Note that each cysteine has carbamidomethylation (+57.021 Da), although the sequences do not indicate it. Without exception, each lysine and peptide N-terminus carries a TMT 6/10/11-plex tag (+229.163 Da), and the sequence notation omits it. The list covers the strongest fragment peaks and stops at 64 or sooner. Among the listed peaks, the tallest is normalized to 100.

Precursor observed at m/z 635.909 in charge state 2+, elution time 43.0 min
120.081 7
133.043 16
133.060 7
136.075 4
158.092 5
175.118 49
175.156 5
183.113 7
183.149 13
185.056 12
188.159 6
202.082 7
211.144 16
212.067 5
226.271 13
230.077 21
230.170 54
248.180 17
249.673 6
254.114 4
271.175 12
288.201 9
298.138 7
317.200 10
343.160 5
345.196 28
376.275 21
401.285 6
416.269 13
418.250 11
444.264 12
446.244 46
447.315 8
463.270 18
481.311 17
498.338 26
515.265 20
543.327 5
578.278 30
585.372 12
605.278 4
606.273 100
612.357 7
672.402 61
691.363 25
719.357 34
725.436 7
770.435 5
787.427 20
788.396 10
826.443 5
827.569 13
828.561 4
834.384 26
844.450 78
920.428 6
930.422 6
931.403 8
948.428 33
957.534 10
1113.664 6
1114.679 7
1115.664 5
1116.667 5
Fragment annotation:
376.275 → y1
447.315 → y2
827.569 → y6
345.196 → b1
444.264 → b2
612.357 → b4
725.436 → b5
317.200 → a1
416.269 → a2
230.170 → intact tag
Call: DVPALVAK
Chance of being right: 0.90
Could also be: n/a
Backbone bonds with an ion: 6 of 7
Protein: Pentatricopeptide repeat-containing protein 2, mitochondrial (PTCD2, Q8WV60)
Location: 324-331
Organism: Homo sapiens
Neutral mass: 1269.803 Da
Order taken from the database: P3-A4

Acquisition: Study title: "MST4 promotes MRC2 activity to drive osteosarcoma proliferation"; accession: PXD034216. Taxonomy: Homo sapiens. The peptides result from digestion with trypsin. Recorded with HCD fragmentation (instrument: Orbitrap Fusion).